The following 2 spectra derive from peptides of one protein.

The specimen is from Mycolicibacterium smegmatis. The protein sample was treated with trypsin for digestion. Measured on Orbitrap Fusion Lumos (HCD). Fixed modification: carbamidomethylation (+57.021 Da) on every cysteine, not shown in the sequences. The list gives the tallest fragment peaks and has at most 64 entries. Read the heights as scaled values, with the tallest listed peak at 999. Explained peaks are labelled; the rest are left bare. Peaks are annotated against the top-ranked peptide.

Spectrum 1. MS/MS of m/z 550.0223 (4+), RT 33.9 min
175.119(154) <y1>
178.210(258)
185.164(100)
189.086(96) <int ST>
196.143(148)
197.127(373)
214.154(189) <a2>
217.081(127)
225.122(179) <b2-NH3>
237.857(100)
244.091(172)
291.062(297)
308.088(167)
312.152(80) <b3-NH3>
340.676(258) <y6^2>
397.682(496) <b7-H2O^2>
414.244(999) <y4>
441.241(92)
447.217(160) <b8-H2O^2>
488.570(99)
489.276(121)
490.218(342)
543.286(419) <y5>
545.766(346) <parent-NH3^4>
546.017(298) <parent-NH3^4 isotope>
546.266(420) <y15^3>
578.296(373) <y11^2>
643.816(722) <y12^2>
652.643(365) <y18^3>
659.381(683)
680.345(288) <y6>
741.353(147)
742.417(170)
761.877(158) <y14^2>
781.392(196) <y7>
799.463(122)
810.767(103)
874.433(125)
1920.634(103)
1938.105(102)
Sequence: QLSTMNHVMFGGLTHEPAAR (prob. 99%)

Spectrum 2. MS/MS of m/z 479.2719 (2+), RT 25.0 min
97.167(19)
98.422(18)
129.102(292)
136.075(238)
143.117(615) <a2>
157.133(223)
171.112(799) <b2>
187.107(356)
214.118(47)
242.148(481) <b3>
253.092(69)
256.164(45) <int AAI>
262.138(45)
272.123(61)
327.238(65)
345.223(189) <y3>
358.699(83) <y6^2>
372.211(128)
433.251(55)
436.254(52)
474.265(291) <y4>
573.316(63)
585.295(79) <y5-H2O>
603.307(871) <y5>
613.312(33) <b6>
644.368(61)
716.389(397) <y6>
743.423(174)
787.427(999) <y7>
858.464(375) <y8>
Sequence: VAAIEEGLR (prob. 99%)

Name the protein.
Adenosylmethionine-8-amino-7-oxononanoate aminotransferase (bioA, I7FDI4).

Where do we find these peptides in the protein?
QLSTMNHVMFGGLTHEPAAR (81-100), VAAIEEGLR (343-351).

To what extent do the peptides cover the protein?
Coverage = 29/432 residues = 7%.